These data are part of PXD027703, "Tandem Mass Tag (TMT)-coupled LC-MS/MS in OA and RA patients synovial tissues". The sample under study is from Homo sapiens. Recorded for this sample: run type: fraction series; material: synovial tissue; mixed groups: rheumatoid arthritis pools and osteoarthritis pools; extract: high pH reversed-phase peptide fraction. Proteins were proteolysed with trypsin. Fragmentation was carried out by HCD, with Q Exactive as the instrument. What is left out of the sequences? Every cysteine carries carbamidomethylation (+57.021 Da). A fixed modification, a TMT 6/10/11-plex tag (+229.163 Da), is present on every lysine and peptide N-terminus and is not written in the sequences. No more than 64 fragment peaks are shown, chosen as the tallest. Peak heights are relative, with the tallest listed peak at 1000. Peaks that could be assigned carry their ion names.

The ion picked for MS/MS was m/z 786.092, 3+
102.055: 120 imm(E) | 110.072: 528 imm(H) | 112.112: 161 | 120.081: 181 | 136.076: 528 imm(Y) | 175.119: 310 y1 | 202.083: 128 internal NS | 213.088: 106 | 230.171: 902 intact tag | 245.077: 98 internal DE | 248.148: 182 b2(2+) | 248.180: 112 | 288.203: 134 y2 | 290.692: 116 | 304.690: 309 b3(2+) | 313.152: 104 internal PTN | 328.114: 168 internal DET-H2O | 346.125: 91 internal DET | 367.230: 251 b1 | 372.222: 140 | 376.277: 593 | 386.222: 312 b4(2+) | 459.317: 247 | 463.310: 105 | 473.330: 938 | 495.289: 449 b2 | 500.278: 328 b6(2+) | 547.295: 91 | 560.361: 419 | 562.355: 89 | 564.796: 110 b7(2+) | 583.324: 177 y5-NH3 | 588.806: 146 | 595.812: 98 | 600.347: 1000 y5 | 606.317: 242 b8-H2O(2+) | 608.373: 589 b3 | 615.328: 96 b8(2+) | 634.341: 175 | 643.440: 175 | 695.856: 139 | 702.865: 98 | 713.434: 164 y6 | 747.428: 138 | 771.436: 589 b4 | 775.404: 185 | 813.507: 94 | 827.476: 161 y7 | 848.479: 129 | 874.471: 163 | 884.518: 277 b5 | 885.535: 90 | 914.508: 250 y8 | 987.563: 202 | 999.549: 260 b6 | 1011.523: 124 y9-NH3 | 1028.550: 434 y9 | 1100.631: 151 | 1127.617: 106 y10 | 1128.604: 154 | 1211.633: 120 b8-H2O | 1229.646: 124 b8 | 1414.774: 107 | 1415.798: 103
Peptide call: HQLYIDETVNSNIPTNLR, probability 0.99
PTMs: only the fixed ones; Elemental formula: C100[13C]4H167N28[15N]O33; Monoisotopic mass: 2355.2386 Da; Intensity explained: 63%; Backbone bonds with an ion: 15 of 17; From protein: Fibrinogen beta chain (FGB, P02675); Stretches of unproven order: P14-N16
Likely co-fragmented peptide: STEVEVLLPK, charge 2, m/z 786.99; its peaks: y1 376.277, y2 473.330, b3 547.295, b5 775.404, b6 874.471, b7 987.563